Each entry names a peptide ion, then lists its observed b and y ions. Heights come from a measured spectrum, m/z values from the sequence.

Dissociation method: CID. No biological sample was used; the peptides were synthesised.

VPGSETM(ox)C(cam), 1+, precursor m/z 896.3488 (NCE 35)
Masse 326.0839 Int. 18 (y2), Masse 427.1316 Int. 19 (y3), Masse 470.2245 Int. 27 (b5), Masse 556.1741 Int. 3 (y4), Masse 571.2722 Int. 12 (b6), Masse 643.2062 Int. 6 (y5), Masse 700.2277 Int. 29 (y6), Masse 718.3076 Int. 47 (b7),
Masse 797.2804 Int. 100 (y7)

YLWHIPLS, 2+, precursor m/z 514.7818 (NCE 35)
Masse 219.1339 Int. 5 (y2), Masse 277.1547 Int. 21 (b2), Masse 300.6501 Int. 1 (b4++), Masse 316.1867 Int. 26 (y3), Masse 376.7081 Int. 1 (y6++), Masse 405.7185 Int. 47 (b6++), Masse 429.2708 Int. 9 (y4), Masse 433.2502 Int. 3 (y7++),
Masse 462.2605 Int. 100 (b7++), Masse 463.2340 Int. 38 (b3), Masse 566.3297 Int. 5 (y5), Masse 600.2929 Int. 6 (b4), Masse 713.3770 Int. 48 (b5), Masse 752.4090 Int. 56 (y6), Masse 810.4297 Int. 25 (b6), Masse 865.4930 Int. 3 (y7),
Masse 923.5138 Int. 43 (b7)

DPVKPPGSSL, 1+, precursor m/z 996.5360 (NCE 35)
Masse 312.1554 Int. 1 (b3), Masse 440.2504 Int. 1 (b4), Masse 460.2402 Int. 5 (y5), Masse 537.3031 Int. 1 (b5), Masse 557.2930 Int. 100 (y6), Masse 685.3879 Int. 16 (y7), Masse 778.4094 Int. 2 (b8), Masse 784.4564 Int. 5 (y8),
Masse 865.4414 Int. 2 (b9), Masse 881.5091 Int. 85 (y9)

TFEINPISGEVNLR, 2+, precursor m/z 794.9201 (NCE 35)
Masse 249.1234 Int. 6 (b2), Masse 288.2030 Int. 2 (y2), Masse 378.1660 Int. 16 (b3), Masse 402.2459 Int. 9 (y3), Masse 491.2500 Int. 10 (b4), Masse 492.7773 Int. 9 (y9++), Masse 501.3144 Int. 9 (y4), Masse 549.7988 Int. 2 (y10++),
Masse 605.2930 Int. 18 (b5), Masse 606.3408 Int. 7 (y11++), Masse 630.3569 Int. 4 (y5), Masse 670.8621 Int. 6 (y12++), Masse 687.3784 Int. 26 (y6), Masse 702.3457 Int. 6 (b6), Masse 744.3963 Int. 1 (y13++), Masse 774.4105 Int. 26 (y7),
Masse 815.4298 Int. 5 (b7), Masse 887.4945 Int. 5 (y8), Masse 902.4618 Int. 7 (b8), Masse 959.4833 Int. 2 (b9), Masse 984.5472 Int. 100 (y9), Masse 1088.5259 Int. 4 (b10), Masse 1098.5902 Int. 48 (y10), Masse 1187.5942 Int. 6 (b11),
Masse 1211.6743 Int. 12 (y11), Masse 1301.6372 Int. 2 (b12), Masse 1340.7168 Int. 4 (y12), Masse 1414.7213 Int. 3 (b13)

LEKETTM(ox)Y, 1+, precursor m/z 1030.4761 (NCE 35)
Masse 329.1166 Int. 4 (y2), Masse 371.2289 Int. 6 (b3), Masse 430.1642 Int. 3 (y3), Masse 500.2715 Int. 42 (b4), Masse 531.2119 Int. 5 (y4), Masse 601.3192 Int. 26 (b5), Masse 660.2545 Int. 6 (y5), Masse 702.3668 Int. 80 (b6),
Masse 788.3495 Int. 100 (y6), Masse 849.4022 Int. 93 (b7), Masse 917.3921 Int. 5 (y7)

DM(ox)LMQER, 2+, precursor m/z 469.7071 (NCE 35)
Masse 175.1190 Int. 6 (y1), Masse 263.0696 Int. 47 (b2), Masse 304.1616 Int. 15 (y2), Masse 376.1537 Int. 40 (b3), Masse 412.1937 Int. 9 (y6++), Masse 432.2201 Int. 40 (y3), Masse 507.1942 Int. 14 (b4), Masse 563.2606 Int. 67 (y4),
Masse 635.2527 Int. 5 (b5), Masse 676.3447 Int. 100 (y5), Masse 764.2953 Int. 5 (b6)

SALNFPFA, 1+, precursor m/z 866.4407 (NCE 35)
Masse 272.1605 Int. 1 (b3), Masse 334.1761 Int. 32 (y3), Masse 386.2034 Int. 3 (b4), Masse 481.2445 Int. 24 (y4), Masse 533.2719 Int. 100 (b5), Masse 595.2875 Int. 13 (y5), Masse 630.3246 Int. 6 (b6), Masse 708.3715 Int. 11 (y6),
Masse 777.3930 Int. 18 (b7)

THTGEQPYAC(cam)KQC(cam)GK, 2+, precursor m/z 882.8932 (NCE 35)
Masse 340.1616 Int. 6 (b3), Masse 364.1649 Int. 9 (y3), Masse 492.2235 Int. 4 (y4), Masse 507.7284 Int. 8 (y8++), Masse 526.2256 Int. 13 (b5), Masse 620.3185 Int. 11 (y5), Masse 637.2852 Int. 5 (b11++), Masse 654.2842 Int. 36 (b6),
Masse 701.3145 Int. 2 (b12++), Masse 713.3161 Int. 4 (y12++), Masse 751.3369 Int. 1 (b7), Masse 763.8400 Int. 75 (y13++), Masse 780.3491 Int. 19 (y6), Masse 781.3298 Int. 12 (b13++), Masse 809.8405 Int. 12 (b14++), Masse 832.3694 Int. 12 (y14++),
Masse 851.3862 Int. 27 (y7), Masse 914.4003 Int. 9 (b8), Masse 985.4374 Int. 13 (b9), Masse 1014.4495 Int. 6 (y8), Masse 1111.5023 Int. 100 (y9), Masse 1145.4680 Int. 11 (b10), Masse 1239.5609 Int. 12 (y10), Masse 1273.5630 Int. 12 (b11),
Masse 1368.6035 Int. 3 (y11), Masse 1401.6216 Int. 4 (b12), Masse 1425.6250 Int. 26 (y12), Masse 1526.6726 Int. 27 (y13), Masse 1561.6522 Int. 1 (b13)